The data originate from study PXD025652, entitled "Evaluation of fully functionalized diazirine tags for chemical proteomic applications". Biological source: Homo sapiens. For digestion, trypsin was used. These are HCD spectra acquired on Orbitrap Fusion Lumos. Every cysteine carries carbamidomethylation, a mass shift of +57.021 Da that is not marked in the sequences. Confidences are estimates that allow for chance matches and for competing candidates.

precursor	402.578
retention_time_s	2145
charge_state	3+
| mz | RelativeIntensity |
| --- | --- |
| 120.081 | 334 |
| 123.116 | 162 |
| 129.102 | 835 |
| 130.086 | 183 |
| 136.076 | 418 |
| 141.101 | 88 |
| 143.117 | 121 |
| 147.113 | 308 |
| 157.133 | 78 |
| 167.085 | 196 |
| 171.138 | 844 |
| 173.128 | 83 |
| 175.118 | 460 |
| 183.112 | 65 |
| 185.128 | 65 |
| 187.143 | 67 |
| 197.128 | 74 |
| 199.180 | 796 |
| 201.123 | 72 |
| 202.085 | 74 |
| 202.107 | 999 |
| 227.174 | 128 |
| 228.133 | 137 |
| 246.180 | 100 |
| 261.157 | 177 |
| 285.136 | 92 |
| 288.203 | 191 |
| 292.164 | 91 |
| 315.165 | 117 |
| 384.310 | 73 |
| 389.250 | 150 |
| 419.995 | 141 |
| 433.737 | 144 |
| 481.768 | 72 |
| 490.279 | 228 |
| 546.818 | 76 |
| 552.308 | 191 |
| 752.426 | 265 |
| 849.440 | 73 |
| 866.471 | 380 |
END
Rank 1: LIINSLYKNK
Match confidence: firm, 99%
Modifications: none
Chemical formula: C56H96N14O15
Theoretical neutral mass: 1204.7180 Da
Share of listed intensity explained: 50%
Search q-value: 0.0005
Protein match: Endoplasmin (HSP90B1, P14625)
Species: Homo sapiens
Order not shown by the fragments: S5-L6
Assignments:
129.102: y1-H2O
130.086: y1-NH3
136.076: imm Y
147.113: y1
199.180: a2
227.174: b2
261.157: y2
315.165: int. INS
389.250: y3
433.737: y7++
481.768: y8-NH3++
490.279: y8++
546.818: y9++
552.308: y4
752.426: y6
849.440: y7-NH3
866.471: y7